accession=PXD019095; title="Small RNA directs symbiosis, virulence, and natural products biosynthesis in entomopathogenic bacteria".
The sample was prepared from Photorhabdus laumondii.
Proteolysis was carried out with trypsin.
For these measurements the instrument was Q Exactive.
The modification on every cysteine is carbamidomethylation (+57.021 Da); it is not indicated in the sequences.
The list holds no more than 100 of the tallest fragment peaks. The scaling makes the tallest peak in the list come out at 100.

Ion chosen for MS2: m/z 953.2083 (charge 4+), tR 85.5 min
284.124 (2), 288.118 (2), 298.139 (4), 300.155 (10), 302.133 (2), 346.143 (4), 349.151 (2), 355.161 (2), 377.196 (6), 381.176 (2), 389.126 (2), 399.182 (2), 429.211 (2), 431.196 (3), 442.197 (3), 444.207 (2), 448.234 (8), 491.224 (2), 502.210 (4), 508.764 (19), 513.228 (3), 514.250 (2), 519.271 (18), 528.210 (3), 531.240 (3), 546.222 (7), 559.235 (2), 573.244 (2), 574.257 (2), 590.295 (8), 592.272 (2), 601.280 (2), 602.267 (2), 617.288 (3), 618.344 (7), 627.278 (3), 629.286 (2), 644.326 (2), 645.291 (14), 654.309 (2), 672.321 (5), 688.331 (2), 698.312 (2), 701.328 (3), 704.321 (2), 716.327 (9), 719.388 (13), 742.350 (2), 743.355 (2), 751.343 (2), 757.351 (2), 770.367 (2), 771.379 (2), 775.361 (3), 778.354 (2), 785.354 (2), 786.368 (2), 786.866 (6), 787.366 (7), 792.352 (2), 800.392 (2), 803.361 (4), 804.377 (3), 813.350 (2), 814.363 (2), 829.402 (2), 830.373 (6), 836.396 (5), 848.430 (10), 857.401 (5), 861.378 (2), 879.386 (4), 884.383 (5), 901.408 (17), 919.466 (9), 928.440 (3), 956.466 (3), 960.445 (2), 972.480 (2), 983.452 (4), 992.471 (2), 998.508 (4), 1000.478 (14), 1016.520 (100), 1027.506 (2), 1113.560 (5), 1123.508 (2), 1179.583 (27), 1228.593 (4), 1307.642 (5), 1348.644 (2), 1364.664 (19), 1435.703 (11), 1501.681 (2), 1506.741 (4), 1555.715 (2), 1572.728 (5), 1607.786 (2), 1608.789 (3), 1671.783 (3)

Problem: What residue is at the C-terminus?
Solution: R (arginine).

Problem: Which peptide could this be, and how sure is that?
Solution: AEVMDVANAVLDGTDAVMLSAETAAGQYPAETVAAMAR, very high

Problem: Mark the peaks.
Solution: 377.196 is y3, 448.234 is y4, 519.271 is y5, 618.344 is y6, 719.388 is y7, 848.430 is y8, 919.466 is y9, 1016.520 is y10, 508.764 is y10^2+, 1179.583 is y11, 590.295 is y11^2+, 1307.642 is y12, 1364.664 is y13, 1435.703 is y14, 1506.741 is y15, 1607.786 is y16, 300.155 is b3, 431.196 is b4, 546.222 is b5, 645.291 is b6, 716.327 is b7, 830.373 is b8, 901.408 is b9, 1000.478 is b10, 1113.560 is b11, 1228.593 is b12, 1501.681 is b15, 1572.728 is b16, 1671.783 is b17, 998.508 is y10-18, 528.210 is b5-18, 627.278 is b6-18, 698.312 is b7-18, 813.350 is b8-17, 884.383 is b9-17, 983.452 is b10-17, 617.288 is a6, 688.331 is a7, 972.480 is a10, 284.124 is internal AET-18, 288.118 is internal TDA, 298.139 is internal PAE, 302.133 is internal AET, 346.143 is internal VMD, 349.151 is internal GQY, 389.126 is internal DGTD, 399.182 is internal PAET, 814.363 is b8-17 isotope, 1608.789 is y16 isotope